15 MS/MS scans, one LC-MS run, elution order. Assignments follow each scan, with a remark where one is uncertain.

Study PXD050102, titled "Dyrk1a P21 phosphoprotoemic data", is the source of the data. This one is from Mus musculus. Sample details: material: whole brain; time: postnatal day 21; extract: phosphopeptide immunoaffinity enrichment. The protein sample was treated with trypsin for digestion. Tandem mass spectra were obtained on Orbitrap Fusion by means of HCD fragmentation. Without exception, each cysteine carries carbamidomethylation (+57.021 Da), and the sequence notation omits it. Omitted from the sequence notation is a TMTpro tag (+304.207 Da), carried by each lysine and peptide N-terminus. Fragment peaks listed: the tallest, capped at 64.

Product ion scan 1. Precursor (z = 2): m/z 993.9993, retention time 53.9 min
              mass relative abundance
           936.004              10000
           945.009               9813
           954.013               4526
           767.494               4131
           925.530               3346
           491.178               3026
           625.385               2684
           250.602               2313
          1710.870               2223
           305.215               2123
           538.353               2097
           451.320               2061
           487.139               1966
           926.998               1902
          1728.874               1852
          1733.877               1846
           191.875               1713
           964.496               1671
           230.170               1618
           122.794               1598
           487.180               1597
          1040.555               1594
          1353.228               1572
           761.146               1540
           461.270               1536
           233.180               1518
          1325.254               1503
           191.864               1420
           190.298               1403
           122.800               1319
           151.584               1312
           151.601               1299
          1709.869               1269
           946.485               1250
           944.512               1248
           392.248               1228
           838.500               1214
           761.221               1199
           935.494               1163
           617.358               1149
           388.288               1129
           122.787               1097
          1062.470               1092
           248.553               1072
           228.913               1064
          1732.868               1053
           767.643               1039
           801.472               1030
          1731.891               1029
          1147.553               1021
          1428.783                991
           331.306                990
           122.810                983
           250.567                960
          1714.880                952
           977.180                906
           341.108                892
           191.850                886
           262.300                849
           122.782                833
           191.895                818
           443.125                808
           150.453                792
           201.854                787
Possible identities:
#1 SS[+79.9663]TSSIDSNVSSK (tentative, 55%)
#2 SSTS[+79.9663]SIDSNVSSK (doubtful, 25%)
#3 SST[+79.9663]SSIDSNVSSK (doubtful, 10%)
#4 SSTSS[+79.9663]IDSNVSSK (doubtful, 10%)
The site of the modification is ambiguous.
Explained peaks (first sequence): 945.009: prec-H3PO4++; 925.530: y6; 625.385: y3; 305.215: whole tag; 538.353: y2; 451.320: y1; 964.496: b7-H3PO4; 1040.555: y7; 461.270: b2-H3PO4; 392.248: b1; 838.500: y5; 1062.470: b7

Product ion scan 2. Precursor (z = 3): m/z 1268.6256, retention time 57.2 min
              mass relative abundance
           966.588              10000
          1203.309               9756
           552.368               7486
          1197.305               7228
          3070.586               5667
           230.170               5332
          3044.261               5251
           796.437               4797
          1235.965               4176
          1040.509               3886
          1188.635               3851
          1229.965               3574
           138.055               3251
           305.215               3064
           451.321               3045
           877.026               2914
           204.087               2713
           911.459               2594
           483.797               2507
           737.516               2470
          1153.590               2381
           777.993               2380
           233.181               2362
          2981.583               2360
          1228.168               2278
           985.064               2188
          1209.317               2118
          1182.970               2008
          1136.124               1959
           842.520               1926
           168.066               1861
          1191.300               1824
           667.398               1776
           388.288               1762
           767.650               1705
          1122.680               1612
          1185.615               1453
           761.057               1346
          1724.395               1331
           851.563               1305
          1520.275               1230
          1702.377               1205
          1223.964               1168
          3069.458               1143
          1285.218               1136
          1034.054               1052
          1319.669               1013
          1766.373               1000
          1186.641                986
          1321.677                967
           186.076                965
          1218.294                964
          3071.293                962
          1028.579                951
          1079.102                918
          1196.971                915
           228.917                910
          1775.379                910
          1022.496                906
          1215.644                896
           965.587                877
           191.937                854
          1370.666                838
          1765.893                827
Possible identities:
#1 KNDGVKES[+79.9663]SESTNTT[+79.9663]IEDEDTK (leaning, 70%)
#2 KNDGVKES[+79.9663]SESTNT[+79.9663]TIEDEDTK (doubtful, 25%)
The site of the modification is ambiguous.
Explained peaks (first sequence): 966.588: b3; 552.368: y2; 796.437: y4; 1235.965: prec-H3PO4+++; 1040.509: y6; 305.215: whole tag; 451.321: y1; 877.026: b8-H3PO4++; 911.459: y5; 483.797: b3++; 737.516: b1; 1153.590: y7; 777.993: b6++; 985.064: b10-H3PO4++; 1136.124: b13-H3PO4++; 842.520: b7++; 667.398: y3; 1122.680: b5; 851.563: b2; 1034.054: b10++; 1186.641: b14-H3PO4++; 1028.579: b11-H3PO4++; 1079.102: b12-H3PO4++; 1022.496: y6-H2O; 1370.666: y19-H3PO4++

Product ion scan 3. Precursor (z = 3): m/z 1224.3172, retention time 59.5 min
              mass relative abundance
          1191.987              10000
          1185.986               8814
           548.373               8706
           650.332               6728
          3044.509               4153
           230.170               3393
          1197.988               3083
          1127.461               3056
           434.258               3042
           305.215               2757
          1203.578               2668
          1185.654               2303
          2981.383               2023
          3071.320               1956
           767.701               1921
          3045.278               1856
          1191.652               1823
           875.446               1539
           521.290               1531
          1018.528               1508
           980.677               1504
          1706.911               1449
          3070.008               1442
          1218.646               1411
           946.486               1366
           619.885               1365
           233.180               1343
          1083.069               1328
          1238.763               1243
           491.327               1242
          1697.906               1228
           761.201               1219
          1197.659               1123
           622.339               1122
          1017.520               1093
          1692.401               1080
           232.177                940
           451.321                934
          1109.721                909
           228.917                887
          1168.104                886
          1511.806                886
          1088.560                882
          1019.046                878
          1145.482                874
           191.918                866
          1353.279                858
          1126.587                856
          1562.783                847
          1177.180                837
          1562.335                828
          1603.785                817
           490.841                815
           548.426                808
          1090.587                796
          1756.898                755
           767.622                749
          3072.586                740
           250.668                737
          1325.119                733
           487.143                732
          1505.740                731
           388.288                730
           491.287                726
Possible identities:
#1 ESEPQAAADATEVKEST[+79.9663]EEKPK (fairly confident, 85%)
#2 ESEPQAAADATEVKES[+79.9663]TEEKPK (doubtful, 15%)
The site of the modification is ambiguous.
Explained peaks (first sequence): 548.373: y2; 650.332: b3; 434.258: b1; 305.215: whole tag; 1203.578: b9; 1191.652: prec-H3PO4+++; 875.446: b5; 521.290: b2; 980.677: y3; 1218.646: prec-NH3+++; 946.486: b6; 619.885: y5++; 1083.069: b15++; 1238.763: y5; 622.339: a3; 1017.520: b7; 451.321: y1; 1109.721: y4; 1168.104: b17-H3PO4++; 1088.560: b8; 1126.587: b16++; 1603.785: b13; 490.841: y3++

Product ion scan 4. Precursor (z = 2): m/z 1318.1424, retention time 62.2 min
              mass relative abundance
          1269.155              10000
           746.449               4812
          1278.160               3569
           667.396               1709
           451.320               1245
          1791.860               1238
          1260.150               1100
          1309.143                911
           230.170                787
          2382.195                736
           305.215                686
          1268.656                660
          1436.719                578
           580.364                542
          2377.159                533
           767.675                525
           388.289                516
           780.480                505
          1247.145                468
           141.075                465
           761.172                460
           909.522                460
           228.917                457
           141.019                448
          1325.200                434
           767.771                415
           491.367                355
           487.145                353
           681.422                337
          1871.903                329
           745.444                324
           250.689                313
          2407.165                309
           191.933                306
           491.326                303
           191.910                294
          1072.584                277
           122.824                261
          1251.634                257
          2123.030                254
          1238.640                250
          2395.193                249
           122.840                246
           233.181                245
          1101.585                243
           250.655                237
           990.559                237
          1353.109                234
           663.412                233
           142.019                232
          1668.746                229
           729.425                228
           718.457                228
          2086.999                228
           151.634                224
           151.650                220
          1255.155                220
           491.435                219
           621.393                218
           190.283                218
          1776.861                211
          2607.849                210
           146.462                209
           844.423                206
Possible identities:
#1 TTRT[+79.9663]PEEGGYSYEISEK (fairly confident, 95%)
Explained peaks: 1269.155: prec-H3PO4++; 746.449: b4-H3PO4; 667.396: y3; 451.320: y1; 1791.860: y13; 1309.143: prec-H2O++; 305.215: whole tag; 1436.719: y10; 580.364: y2; 780.480: y4; 909.522: y5; 1072.584: y6; 1101.585: b7-H3PO4; 663.412: b3; 2086.999: b16-H3PO4; 844.423: b4

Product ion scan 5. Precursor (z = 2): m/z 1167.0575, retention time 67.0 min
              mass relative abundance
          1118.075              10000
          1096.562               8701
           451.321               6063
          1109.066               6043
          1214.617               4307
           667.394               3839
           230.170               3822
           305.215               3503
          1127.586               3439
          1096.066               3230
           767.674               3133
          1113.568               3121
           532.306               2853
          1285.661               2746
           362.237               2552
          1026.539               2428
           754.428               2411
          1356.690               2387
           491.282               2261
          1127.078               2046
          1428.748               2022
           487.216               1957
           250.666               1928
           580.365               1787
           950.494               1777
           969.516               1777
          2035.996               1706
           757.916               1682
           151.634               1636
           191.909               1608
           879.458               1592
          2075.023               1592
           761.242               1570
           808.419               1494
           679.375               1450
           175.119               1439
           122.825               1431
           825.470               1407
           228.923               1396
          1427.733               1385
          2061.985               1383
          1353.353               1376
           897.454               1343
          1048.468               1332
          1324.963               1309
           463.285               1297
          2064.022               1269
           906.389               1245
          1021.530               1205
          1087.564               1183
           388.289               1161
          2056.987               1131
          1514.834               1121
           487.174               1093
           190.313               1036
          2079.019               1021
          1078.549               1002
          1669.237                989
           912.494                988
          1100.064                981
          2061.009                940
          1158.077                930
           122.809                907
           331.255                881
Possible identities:
#1 GTS[+79.9663]FEAAATSGGSASSEK (confident, 98%)
Explained peaks: 1118.075: prec-H3PO4++; 1096.562: y9-NH3; 451.321: y1; 1214.617: y10; 667.394: y3; 305.215: whole tag; 1113.568: y9; 532.306: b3-H3PO4; 1285.661: y11; 362.237: b1; 1026.539: y8; 754.428: y4; 1356.690: y12; 1428.748: y13 13C; 580.365: y2; 950.494: b7-H3PO4; 969.516: y7; 879.458: b6-H3PO4; 808.419: b5-H3PO4; 679.375: b4-H3PO4; 825.470: y5; 1427.733: y13; 1048.468: b7; 463.285: b2; 906.389: b5; 1021.530: b8-H3PO4; 912.494: y6

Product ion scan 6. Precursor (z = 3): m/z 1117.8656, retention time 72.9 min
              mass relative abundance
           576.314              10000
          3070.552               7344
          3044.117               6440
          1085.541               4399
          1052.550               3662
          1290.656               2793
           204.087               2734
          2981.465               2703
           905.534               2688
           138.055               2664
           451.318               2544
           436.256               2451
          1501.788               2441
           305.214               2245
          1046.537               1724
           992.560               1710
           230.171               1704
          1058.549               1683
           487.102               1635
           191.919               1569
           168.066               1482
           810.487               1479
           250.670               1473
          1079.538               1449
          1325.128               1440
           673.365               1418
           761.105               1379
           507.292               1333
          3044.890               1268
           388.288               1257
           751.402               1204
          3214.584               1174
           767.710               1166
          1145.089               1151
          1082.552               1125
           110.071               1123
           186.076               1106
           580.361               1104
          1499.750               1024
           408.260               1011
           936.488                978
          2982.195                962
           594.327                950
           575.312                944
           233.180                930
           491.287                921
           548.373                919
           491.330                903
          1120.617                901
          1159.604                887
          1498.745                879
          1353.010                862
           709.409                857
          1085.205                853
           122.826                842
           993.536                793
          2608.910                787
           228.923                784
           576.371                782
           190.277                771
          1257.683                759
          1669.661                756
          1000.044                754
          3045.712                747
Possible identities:
#1 MAS[+79.9663]PPPSGPPSAAHT[+79.9663]PFHQSPVEEK (tentative, 40%)
#2 MAS[+79.9663]PPPS[+79.9663]GPPSAAHTPFHQSPVEEK (doubtful, 30%)
#3 MAS[+79.9663]PPPSGPPS[+79.9663]AAHTPFHQSPVEEK (doubtful, 25%)
The site of the modification is ambiguous.
Explained peaks (first sequence): 576.314: b3-H3PO4; 1290.656: y22-H3PO4++; 905.534: y5; 451.318: y1; 436.256: b1; 1501.788: y10; 305.214: whole tag; 992.560: y6; 673.365: b4-H3PO4; 507.292: b2; 751.402: y10++; 1145.089: y19-H3PO4++; 110.071: immonium H; 580.361: y2; 408.260: a1; 1120.617: y7; 709.409: y3; 1085.205: prec-H3PO4+++; 1257.683: y8

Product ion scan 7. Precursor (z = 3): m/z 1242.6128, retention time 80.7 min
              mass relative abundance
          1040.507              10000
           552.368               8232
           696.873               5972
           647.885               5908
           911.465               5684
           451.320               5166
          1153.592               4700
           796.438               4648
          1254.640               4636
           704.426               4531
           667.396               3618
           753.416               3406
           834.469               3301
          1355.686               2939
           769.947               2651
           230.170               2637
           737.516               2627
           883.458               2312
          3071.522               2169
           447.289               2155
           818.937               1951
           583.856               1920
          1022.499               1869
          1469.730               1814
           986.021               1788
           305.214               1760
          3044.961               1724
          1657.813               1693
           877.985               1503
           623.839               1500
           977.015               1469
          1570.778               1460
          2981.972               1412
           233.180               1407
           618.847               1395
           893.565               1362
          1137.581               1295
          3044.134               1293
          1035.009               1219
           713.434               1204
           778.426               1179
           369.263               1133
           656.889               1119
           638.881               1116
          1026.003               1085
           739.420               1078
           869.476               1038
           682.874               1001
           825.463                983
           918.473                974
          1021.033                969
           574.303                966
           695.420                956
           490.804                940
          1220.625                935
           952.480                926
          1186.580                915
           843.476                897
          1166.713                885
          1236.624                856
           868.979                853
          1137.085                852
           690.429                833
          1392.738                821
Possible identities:
#1 KSS[+79.9663]SSVQLMESSESTNTTIEDEDTK (leaning, 65%)
#2 KS[+79.9663]SSSVQLMESSESTNTTIEDEDTK (doubtful, 30%)
The site of the modification is ambiguous.
Explained peaks (first sequence): 1040.507: y6; 552.368: y2; 696.873: b7++; 647.885: b7-H3PO4++; 911.465: y5; 451.320: y1; 1153.592: y7; 796.438: y4; 1254.640: y8; 704.426: b8-H3PO4++; 667.396: y3; 753.416: b8++; 834.469: b10-H3PO4++; 1355.686: y9; 769.947: b9-H3PO4++; 737.516: b1; 883.458: b10++; 447.289: b3-H3PO4++; 818.937: b9++; 583.856: b6-H3PO4++; 1022.499: y6-H2O; 1469.730: y10; 986.021: b13-H3PO4++; 305.214: whole tag; 1657.813: y12; 877.985: b11-H3PO4++; 623.839: b6-H2O++; 1570.778: y11; 893.565: b3-H3PO4; 1137.581: b16-H3PO4++ 13C; 1035.009: b13++; 778.426: y4-H2O; 369.263: b1++; 1026.003: b13-H2O++; 574.303: b5-H2O++; 490.804: b4-H3PO4++; 1166.713: b6-H3PO4; 1137.085: b16-H3PO4++; 1392.738: b7

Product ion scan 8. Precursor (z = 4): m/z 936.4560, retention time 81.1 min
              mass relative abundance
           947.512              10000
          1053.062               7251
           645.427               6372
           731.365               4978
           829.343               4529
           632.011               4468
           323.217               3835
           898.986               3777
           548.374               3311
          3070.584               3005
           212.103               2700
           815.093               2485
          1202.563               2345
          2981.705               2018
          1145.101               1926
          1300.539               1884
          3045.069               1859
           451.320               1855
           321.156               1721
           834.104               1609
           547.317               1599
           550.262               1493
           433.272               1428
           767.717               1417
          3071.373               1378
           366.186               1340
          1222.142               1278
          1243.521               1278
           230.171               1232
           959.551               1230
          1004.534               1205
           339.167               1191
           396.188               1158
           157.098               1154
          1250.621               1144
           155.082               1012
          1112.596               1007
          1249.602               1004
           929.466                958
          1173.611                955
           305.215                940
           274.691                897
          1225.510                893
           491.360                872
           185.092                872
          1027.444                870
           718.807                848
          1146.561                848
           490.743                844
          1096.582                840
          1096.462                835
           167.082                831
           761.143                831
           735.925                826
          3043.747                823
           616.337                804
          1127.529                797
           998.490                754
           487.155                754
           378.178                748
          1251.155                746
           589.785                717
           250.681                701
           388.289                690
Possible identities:
#1 QNS[+79.9663]DPTSEGPGPSPNPPSWVRPDNEAPPK (confident, 99%)
Explained peaks: 947.512: y14++; 1053.062: y16++; 645.427: y3; 731.365: b4-H3PO4; 829.343: b4; 632.011: y14+++; 323.217: y3++; 898.986: y13++; 548.374: y2; 212.103: internal-PN; 815.093: y20+++; 1202.563: b9-H3PO4; 1145.101: y18++; 1300.539: b9; 451.320: y1; 834.104: y21+++; 547.317: b2; 550.262: internal-PGPSPN; 433.272: b1; 1222.142: y20++; 1243.521: b8; 959.551: y6; 1004.534: y15++; 339.167: internal-PGPS; 396.188: internal-PSPN; 157.098: internal-PS-CO; 155.082: internal-GP; 929.466: b6-H3PO4; 1173.611: y19++; 305.215: whole tag; 274.691: y2++; 1225.510: b8-H2O; 185.092: internal-PS; 1027.444: b6; 1096.582: y17++; 1096.462: b7-H2O; 167.082: internal-PS-H2O; 616.337: b3-H3PO4

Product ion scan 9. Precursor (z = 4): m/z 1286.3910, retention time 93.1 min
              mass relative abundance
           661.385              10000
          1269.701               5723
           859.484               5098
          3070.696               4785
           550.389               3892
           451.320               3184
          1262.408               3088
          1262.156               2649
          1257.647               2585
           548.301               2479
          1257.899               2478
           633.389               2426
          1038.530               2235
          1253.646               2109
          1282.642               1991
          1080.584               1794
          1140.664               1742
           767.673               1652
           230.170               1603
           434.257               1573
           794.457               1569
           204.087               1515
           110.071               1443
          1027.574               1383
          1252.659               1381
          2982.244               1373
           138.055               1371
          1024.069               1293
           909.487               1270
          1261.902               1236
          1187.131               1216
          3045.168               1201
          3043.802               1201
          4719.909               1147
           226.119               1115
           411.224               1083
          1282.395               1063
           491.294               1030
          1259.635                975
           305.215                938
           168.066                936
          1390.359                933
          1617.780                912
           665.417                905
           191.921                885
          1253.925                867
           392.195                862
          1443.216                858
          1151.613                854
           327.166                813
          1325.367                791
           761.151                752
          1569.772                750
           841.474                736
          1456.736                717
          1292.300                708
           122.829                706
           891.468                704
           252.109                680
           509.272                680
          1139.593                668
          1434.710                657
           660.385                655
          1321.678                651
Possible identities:
#1 ENIPTPALEPQTTVIHNPDGNKES[+79.9663]TESSNTTIEDEDVK (doubtful, 25%)
#2 ENIPTPALEPQTTVIHNPDGNKESTES[+79.9663]SNTTIEDEDVK (doubtful, 25%)
#3 ENIPTPALEPQTTVIHNPDGNKESTESS[+79.9663]NTTIEDEDVK (doubtful, 25%)
#4 ENIPTPALEPQTTVIHNPDGNKEST[+79.9663]ESSNTTIEDEDVK (doubtful, 10%)
The site of the modification is ambiguous.
Explained peaks (first sequence): 661.385: b3; 1269.701: b9; 859.484: b5; 550.389: y2; 451.320: y1; 1262.408: prec-H3PO4++++ 13C2; 1262.156: prec-H3PO4++++ 13C; 548.301: b2; 633.389: a3; 1038.530: y6; 1080.584: b17++; 1140.664: b8; 434.257: b1; 794.457: y4; 110.071: immonium H; 1027.574: b7; 1252.659: y8; 909.487: y5; 1261.902: prec-H3PO4++++; 226.119: internal-PQ; 411.224: internal-PALE; 305.215: whole tag; 665.417: y3; 1443.216: y21-H3PO4++; 1151.613: y7; 327.166: internal-PQT; 841.474: b5-H2O; 891.468: y5-H2O; 252.109: internal-HN

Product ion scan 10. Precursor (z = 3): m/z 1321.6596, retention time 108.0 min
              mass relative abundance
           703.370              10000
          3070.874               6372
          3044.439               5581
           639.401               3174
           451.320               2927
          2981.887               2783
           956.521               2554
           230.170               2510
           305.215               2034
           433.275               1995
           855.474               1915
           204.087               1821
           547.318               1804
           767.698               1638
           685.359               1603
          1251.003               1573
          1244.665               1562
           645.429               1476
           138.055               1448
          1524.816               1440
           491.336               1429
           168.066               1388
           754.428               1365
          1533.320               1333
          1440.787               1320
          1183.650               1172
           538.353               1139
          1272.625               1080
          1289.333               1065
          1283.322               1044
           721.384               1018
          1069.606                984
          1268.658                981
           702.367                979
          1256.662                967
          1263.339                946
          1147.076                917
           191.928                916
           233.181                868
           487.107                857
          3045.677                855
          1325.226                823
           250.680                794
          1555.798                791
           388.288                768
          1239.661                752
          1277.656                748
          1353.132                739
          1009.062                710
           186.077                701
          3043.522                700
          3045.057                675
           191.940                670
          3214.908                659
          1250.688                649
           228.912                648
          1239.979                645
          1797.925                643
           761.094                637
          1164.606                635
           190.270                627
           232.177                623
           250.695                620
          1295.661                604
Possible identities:
#1 QNSS[+79.9663]PPS[+79.9663]SLNKNNSAIDSGINLTTDTSK (doubtful, 20%)
#2 QNSS[+79.9663]PPSS[+79.9663]LNKNNSAIDSGINLTTDTSK (doubtful, 15%)
#3 QNSSPPS[+79.9663]S[+79.9663]LNKNNSAIDSGINLTTDTSK (doubtful, 15%)
#4 QNSSPPS[+79.9663]SLNKNNS[+79.9663]AIDSGINLTTDTSK (doubtful, 10%)
The site of the modification is ambiguous.
Explained peaks (first sequence): 703.370: b4-H3PO4; 639.401: y3; 451.320: y1; 956.521: y6; 305.215: whole tag; 433.275: b1; 855.474: y5; 547.318: b2; 754.428: y4; 1440.787: y11; 1183.650: y8; 538.353: y2; 1069.606: y7

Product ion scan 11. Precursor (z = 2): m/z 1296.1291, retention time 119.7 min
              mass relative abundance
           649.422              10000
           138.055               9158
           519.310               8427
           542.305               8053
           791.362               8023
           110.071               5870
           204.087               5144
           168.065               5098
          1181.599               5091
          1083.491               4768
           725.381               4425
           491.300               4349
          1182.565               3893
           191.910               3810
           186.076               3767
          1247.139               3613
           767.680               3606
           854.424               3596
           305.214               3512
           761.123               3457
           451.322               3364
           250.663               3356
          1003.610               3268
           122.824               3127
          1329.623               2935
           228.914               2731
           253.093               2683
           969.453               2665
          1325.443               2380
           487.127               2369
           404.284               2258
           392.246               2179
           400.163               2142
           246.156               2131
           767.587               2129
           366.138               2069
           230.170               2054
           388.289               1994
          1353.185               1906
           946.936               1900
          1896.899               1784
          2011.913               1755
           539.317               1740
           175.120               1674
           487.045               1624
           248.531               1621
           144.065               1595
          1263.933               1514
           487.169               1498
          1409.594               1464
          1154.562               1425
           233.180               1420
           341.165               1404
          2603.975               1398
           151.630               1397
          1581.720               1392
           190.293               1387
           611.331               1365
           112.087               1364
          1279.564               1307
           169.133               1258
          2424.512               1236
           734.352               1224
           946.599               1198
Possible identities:
#1 VDPS[+79.9663]LMEDSDDGPSLPTK (leaning, 75%)
#2 VDPSLMEDS[+79.9663]DDGPSLPTK (doubtful, 15%)
The site of the modification is ambiguous.
Explained peaks (first sequence): 649.422: y3; 519.310: b2; 1247.139: prec-H3PO4++; 305.214: whole tag; 451.322: y1; 1003.610: y7; 404.284: b1; 946.599: y6

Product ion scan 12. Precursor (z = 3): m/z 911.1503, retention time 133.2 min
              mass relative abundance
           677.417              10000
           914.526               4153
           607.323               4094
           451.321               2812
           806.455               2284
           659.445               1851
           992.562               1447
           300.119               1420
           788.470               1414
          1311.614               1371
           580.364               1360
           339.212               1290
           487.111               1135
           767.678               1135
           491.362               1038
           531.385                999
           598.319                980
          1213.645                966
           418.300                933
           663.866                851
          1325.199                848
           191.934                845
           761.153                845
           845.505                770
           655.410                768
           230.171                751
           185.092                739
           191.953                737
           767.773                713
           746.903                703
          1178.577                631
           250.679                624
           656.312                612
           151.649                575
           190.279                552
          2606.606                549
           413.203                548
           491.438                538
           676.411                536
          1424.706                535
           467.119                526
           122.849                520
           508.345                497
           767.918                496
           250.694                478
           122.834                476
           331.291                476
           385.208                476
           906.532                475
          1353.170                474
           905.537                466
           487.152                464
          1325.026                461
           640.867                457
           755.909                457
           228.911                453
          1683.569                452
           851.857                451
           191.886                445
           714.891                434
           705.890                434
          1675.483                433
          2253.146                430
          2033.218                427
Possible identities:
#1 LLQEGS[+79.9663]PSDITTLSVEPEK (confident, 98%)
Explained peaks: 677.417: y3; 914.526: b6-H3PO4; 451.321: y1; 806.455: y4; 659.445: b3; 992.562: y6; 300.119: internal-PSD; 1311.614: b9; 580.364: y2; 339.212: y3++; 531.385: b2; 1213.645: b9-H3PO4; 418.300: b1; 845.505: b5; 185.092: internal-PS; 1178.577: b8-H2O; 413.203: internal-PSDI; 1424.706: b10; 467.119: internal-S[+79.9663]PSD; 906.532: y5 13C; 905.537: y5

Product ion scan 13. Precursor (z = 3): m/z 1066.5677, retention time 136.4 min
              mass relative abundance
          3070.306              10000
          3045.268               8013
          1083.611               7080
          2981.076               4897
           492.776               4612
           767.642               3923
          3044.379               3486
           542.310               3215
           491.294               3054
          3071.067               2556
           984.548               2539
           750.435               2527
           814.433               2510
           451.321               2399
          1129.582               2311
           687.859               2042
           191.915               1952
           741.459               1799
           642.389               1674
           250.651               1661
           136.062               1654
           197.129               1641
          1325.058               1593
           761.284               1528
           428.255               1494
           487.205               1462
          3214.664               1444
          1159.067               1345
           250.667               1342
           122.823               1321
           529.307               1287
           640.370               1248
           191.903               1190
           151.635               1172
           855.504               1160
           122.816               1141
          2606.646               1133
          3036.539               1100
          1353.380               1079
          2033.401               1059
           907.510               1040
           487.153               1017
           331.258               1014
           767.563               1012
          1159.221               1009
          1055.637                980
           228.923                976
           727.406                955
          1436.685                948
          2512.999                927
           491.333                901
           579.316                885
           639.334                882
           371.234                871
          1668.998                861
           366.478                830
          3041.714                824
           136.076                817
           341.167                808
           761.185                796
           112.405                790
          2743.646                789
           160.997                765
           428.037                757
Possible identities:
#1 SHLVNEVPVLAS[+79.9663]PDLLSEVSEM[+15.9949]K (confident, 98%)
Explained peaks: 1083.611: b7; 492.776: b6++; 542.310: b7++; 984.548: b6; 750.435: y4-CH4SO; 814.433: y4; 451.321: y1; 1129.582: y7; 741.459: b4; 642.389: b3; 428.255: b5++; 529.307: b2; 640.370: b9++; 855.504: b5; 727.406: y3; 371.234: b4++

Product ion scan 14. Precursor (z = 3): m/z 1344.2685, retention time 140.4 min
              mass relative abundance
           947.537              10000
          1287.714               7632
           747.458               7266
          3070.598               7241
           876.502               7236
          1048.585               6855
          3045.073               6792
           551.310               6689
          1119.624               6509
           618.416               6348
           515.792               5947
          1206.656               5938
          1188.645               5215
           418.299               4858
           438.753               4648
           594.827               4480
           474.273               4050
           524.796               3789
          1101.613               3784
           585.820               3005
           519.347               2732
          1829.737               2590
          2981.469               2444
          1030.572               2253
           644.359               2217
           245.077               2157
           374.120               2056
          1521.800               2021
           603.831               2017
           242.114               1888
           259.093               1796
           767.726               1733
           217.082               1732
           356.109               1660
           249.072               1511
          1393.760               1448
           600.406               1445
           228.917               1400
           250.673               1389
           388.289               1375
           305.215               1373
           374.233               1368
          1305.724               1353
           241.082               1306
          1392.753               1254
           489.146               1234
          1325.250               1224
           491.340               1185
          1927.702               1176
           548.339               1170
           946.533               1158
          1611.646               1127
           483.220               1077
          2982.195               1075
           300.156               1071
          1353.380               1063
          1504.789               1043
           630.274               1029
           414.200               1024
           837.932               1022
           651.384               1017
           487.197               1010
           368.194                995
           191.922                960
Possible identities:
#1 LTVEEATASVSEGGGLQGISMKDS[+79.9663]DEEDEEDD (leaning, 75%)
#2 LTVEEATASVSEGGGLQGIS[+79.9663]MKDSDEEDEEDD (doubtful, 15%)
The site of the modification is ambiguous.
Explained peaks (first sequence): 947.537: b6; 1287.714: b10-H2O; 747.458: b4; 876.502: b5; 1048.585: b7; 1119.624: b8; 618.416: b3; 1206.656: b9; 1188.645: b9-H2O; 418.299: b1; 1101.613: b8-H2O; 519.347: b2; 1829.737: y13-H3PO4; 1030.572: b7-H2O; 245.077: internal-DE; 374.120: internal-DEE; 1521.800: b12; 259.093: internal-EE; 217.082: internal-SE; 356.109: internal-DEE-H2O; 249.072: y2; 1393.760: b11 13C; 600.406: b3-H2O; 305.215: whole tag; 1305.724: b10; 241.082: internal-EE-H2O; 1392.753: b11; 489.146: y4-H2O; 1927.702: y13; 548.339: internal-KD; 1611.646: y11-H3PO4; 651.384: internal-SMK

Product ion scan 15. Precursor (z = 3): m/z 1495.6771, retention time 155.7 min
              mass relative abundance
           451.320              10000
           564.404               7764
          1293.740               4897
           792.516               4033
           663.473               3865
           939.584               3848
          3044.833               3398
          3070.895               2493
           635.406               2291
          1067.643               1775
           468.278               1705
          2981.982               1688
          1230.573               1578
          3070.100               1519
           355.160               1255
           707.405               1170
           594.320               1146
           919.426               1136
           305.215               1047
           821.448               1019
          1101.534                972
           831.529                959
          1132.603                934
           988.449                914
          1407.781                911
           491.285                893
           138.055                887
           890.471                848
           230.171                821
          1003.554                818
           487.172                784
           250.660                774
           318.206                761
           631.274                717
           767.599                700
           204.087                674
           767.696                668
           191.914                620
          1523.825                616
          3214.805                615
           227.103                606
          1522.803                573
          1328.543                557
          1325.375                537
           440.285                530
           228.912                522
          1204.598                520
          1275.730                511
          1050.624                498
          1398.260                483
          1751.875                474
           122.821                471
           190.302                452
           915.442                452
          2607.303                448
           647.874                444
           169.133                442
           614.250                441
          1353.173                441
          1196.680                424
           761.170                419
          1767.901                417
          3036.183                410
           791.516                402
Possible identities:
#1 YGS[+79.9663]LNS[+79.9663]LESTSSSGIGSYSTQM[+15.9949]SGTDNPEQFEVLK (confident, 99%)
Explained peaks: 451.320: y1; 564.404: y2; 1293.740: y8; 792.516: y4; 663.473: y3; 939.584: y5; 1067.643: y6; 468.278: b1; 1230.573: b8-H3PO4; 355.160: internal-PEQ; 707.405: b4-H3PO4; 594.320: b3-H3PO4; 919.426: b5; 305.215: whole tag; 821.448: b5-H3PO4; 1101.534: b7-H3PO4; 988.449: b6-H3PO4; 1407.781: y9; 631.274: internal-PEQFE; 227.103: internal-PE; 1522.803: y10; 1328.543: b8; 440.285: a1; 1275.730: y8-H2O; 1050.624: y6-NH3; 1196.680: y7; 1767.901: y13